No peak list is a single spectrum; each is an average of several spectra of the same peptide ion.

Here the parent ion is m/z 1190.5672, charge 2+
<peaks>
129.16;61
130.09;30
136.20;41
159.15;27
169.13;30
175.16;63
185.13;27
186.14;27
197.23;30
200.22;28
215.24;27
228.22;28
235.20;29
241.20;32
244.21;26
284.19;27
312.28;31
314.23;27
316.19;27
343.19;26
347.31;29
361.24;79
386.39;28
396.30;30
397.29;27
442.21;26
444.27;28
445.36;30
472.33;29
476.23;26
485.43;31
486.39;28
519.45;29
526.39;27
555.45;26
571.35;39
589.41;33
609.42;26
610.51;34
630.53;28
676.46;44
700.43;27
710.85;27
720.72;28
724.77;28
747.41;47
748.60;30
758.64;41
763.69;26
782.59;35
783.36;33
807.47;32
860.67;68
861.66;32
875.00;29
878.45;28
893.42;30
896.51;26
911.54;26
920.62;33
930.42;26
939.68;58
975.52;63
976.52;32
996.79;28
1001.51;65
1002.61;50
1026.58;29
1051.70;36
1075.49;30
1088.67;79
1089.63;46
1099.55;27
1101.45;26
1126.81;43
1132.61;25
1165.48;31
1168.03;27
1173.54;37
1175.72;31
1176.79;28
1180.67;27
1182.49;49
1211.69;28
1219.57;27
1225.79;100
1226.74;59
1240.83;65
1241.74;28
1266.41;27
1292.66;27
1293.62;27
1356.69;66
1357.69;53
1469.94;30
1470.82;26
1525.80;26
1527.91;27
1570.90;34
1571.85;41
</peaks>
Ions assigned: 175.16 y1 | 361.24 y3 | 476.23 y4 | 589.41 y5 | 676.46 y6 | 747.41 y7 | 860.67 y8 | 975.52 y9 | 1088.67 y10 | 1225.79 y11 | 1356.69 y12 | 1469.94 y13 | 1570.90 y14 | 939.68 y17++ | 1126.81 y21++ | 129.16 b2 | 186.14 b3 | 1292.66 b13 | 896.51 b18++ | 343.19 y3-H2O | 893.42 b10-H2O | 136.20 Imm-Y | 861.66 y8 M+1 | 976.52 y9 M+1 | 1089.63 y10 M+1 | 1226.74 y11 M+1 | 1293.62 b13 M+1 | 1357.69 y12 M+1 | 1470.82 y13 M+1 | 1571.85 y14 M+1
Putative IDs:
  GAGMADGSYTIMHLDLASLDSVR	very high
Elemental formula: C100H162N28O35S2
Calculated monoisotopic mass: 2379.1199 Da
Share of listed intensity explained: 39%
Order not shown by the fragments: G1-A2, M4-D6, G7-Y9, S21-V22

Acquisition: The origin of the sample is Zea mays. Method used for fragmentation: HCD. Fragments were measured at unit resolution, so match them within 0.5 m/z.